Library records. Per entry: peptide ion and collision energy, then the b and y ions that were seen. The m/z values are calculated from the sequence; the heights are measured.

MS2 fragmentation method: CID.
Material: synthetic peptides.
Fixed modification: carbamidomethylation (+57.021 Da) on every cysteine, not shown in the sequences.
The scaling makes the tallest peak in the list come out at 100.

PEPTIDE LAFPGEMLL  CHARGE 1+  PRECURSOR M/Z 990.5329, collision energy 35
562.291	1	y5
615.314	6	b6
659.343	100	y6
746.354	24	b7
806.412	51	y7
859.438	56	b8

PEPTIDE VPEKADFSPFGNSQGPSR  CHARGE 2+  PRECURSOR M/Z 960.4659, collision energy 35
326.171	2	b3
359.204	3	y3
416.225	6	y4
454.266	6	b4
525.303	8	b5
544.284	3	y5
631.316	10	y6
640.330	27	b6
640.805	5	y12(2+)
688.828	6	b13(2+)
745.359	5	y7
787.398	26	b7
797.884	39	y15(2+)
802.380	15	y8
862.405	13	y16(2+)
874.430	42	b8
910.932	51	y17(2+)
949.449	4	y9
1046.501	100	y10
1118.552	8	b10
1133.533	66	y11
1175.573	3	b11
1280.602	59	y12
1289.616	7	b12
1376.648	2	b13
1395.629	38	y13
1466.666	32	y14
1504.707	7	b14
1561.728	3	b15
1594.761	3	y15
1723.803	3	y16
1745.813	1	b17

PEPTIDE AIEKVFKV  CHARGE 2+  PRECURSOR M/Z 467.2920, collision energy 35
185.128	53	b2
246.181	16	y2
314.171	7	b3
375.231	30	y6(2+)
393.250	23	y3
408.753	47	b7(2+)
431.773	23	y7(2+)
442.266	6	b4
492.318	17	y4
541.334	24	b5
620.413	31	y5
688.403	44	b6
749.456	100	y6
816.498	21	b7

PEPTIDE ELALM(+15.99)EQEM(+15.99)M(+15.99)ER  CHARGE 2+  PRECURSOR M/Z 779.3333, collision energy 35
243.134	2	b2
304.162	6	y2
314.171	6	b3
427.255	4	b4
451.197	22	y3
492.692	2	y7(2+)
566.209	39	y8(2+)
574.291	9	b5
598.232	38	y4
622.751	75	y9(2+)
658.270	100	y10(2+)
703.333	7	b6
714.812	7	y11(2+)
727.275	53	y5
831.392	9	b7
855.333	47	y6
960.434	10	b8
984.376	85	y7
1107.470	7	b9
1131.411	61	y8
1244.496	9	y9
1254.505	4	b10
1315.533	4	y10
1383.548	5	b11

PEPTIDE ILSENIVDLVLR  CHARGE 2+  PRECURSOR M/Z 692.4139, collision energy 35
227.175	8	b2
288.203	18	y2
314.207	3	b3
387.271	13	y3
443.250	3	b4
471.293	1	y8(2+)
500.355	14	y4
557.293	9	b5
579.330	12	y10(2+)
615.382	36	y5
635.872	9	y11(2+)
670.377	23	b6
714.451	100	y6
769.445	8	b7
827.535	20	y7
884.472	7	b8
941.578	28	y8
997.556	7	b9
1070.620	10	y9
1096.625	12	b10
1157.652	80	y10
1209.709	4	b11
1270.737	2	y11

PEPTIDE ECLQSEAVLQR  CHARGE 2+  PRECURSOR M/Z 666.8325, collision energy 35
290.081	5	b2
303.178	22	y2
403.165	4	b3
416.262	100	y3
465.754	3	y8(2+)
515.330	37	y4
522.296	7	y9(2+)
531.223	6	b4
586.367	37	y5
602.311	2	y10(2+)
618.255	3	b5
715.410	21	y6
747.298	4	b6
802.442	65	y7
818.335	6	b7
917.403	17	b8
930.500	23	y8
1030.487	7	b9
1043.584	16	y9
1158.546	5	b10

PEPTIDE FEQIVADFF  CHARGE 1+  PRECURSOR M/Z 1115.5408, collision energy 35
405.177	4	b3
518.261	5	b4
598.287	4	y5
617.329	14	b5
688.366	11	b6
711.371	2	y6
803.393	22	b7
839.430	5	y7
950.462	100	b8
968.472	2	y8

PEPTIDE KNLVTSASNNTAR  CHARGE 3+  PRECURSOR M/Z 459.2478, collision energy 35
175.119	16	y1
228.152	5	b4(2+)
231.127	5	y4(2+)
243.145	8	b2
246.156	22	y2
278.676	11	b5(2+)
288.148	22	y5(2+)
331.664	68	y6(2+)
347.204	43	y3
356.229	8	b3
357.711	62	b7(2+)
367.183	19	y7(2+)
401.227	100	b8(2+)
410.699	32	y8(2+)
455.298	8	b4
461.247	5	y4
510.757	5	y10(2+)
515.270	49	b10(2+)
556.345	38	b5
565.794	65	b11(2+)
567.299	54	y11(2+)
575.290	65	y5
601.312	11	b12(2+)
624.321	8	y12(2+)
643.377	32	b6
662.322	68	y6
714.414	68	b7
733.359	5	y7
801.446	14	b8
820.391	14	y8
915.489	5	b9

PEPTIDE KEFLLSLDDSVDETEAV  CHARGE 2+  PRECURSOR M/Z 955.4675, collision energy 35
518.297	25	b4
531.279	38	b9(2+)
631.381	75	b5
718.413	38	b6
796.888	25	b14(2+)
831.497	88	b7
861.409	75	b15(2+)
896.928	100	b16(2+)
946.524	25	b8
1061.551	25	b9
1079.438	25	y10
1192.522	12	y11
1247.652	50	b11
1279.554	38	y12
1362.679	12	b12
1491.721	25	b13

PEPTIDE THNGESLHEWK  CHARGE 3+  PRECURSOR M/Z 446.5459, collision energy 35
147.113	4	y1
167.100	3	y2(2+)
239.114	41	b2
270.114	2	b5(2+)
300.150	26	y4(2+)
313.630	1	b6(2+)
333.192	51	y2
353.157	7	b3
356.692	5	y5(2+)
370.172	2	b7(2+)
400.208	21	y6(2+)
410.178	3	b4
438.702	21	b8(2+)
462.235	10	y3
464.730	1	y7(2+)
493.241	29	y8(2+)
503.223	78	b9(2+)
539.221	9	b5
550.262	100	y9(2+)
596.263	20	b10(2+)
599.294	24	y4
618.791	9	y10(2+)
626.253	8	b6
712.378	3	y5
739.337	8	b7
799.410	7	y6

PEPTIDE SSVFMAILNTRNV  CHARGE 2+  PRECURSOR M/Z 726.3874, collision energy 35
232.129	4	y2
388.230	6	y3
415.248	2	y7(2+)
421.208	1	b4
489.278	12	y4
516.287	2	y9(2+)
552.249	12	b5
589.821	4	y10(2+)
603.321	42	y5
610.826	86	b11(2+)
623.286	6	b6
639.355	4	y11(2+)
667.848	100	b12(2+)
716.405	22	y6
736.370	6	b7
829.489	8	y7
849.454	14	b8
900.526	9	y8
963.497	7	b9
1031.567	5	y9
1064.544	6	b10
1178.635	2	y10
1220.646	39	b11

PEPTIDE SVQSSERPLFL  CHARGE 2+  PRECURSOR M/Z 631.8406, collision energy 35
187.108	3	b2
279.170	14	y2
315.166	6	b3
387.729	1	y6(2+)
402.198	4	b4
436.217	1	b8(2+)
489.307	43	y4
492.759	4	b9(2+)
538.790	58	y9(2+)
566.293	100	b10(2+)
588.325	10	y10(2+)
618.273	5	b6
645.408	12	y5
774.374	55	b7
861.483	10	y7
871.427	1	b8
948.515	25	y8
984.511	16	b9
1076.573	7	y9
1131.579	4	b10